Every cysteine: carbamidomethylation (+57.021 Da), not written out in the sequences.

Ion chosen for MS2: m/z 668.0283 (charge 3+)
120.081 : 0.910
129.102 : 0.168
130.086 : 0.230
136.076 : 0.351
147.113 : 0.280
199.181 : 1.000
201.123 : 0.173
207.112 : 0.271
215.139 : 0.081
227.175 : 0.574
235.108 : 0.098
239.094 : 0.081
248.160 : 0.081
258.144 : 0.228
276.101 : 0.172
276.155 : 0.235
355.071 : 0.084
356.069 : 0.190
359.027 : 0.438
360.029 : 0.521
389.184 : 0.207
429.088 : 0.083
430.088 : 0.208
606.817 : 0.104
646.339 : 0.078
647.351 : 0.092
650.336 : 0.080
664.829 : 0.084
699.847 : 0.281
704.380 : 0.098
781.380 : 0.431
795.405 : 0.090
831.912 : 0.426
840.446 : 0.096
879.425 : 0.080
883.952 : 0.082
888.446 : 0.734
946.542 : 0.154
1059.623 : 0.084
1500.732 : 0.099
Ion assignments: 147.113 = y1; 276.155 = y2; 606.817 = y10(2+); 699.847 = y12(2+); 781.380 = y13(2+); 831.912 = y14(2+); 888.446 = y15(2+); 227.175 = b2; 129.102 = y1-H2O; 130.086 = y1-NH3; 258.144 = y2-H2O; 199.181 = a2; 207.112 = internal YA-CO; 215.139 = internal LT; 235.108 = internal YA; 136.076 = imm Y
Rank 1: LLLTYADNILRNPNDEK (strong, 90%)
PTMs: none; Chemical formula: C88H144N24O29; Share of listed intensity explained: 56%; Bonds covered: 7 of 16; Protein's organism: Homo sapiens

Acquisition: The sample was prepared from Homo sapiens. Sample conditions: material: colorectal tissue, microdissected cells (FFPE); clinical group: cancer. The protease here was trypsin. Dissociation method: HCD.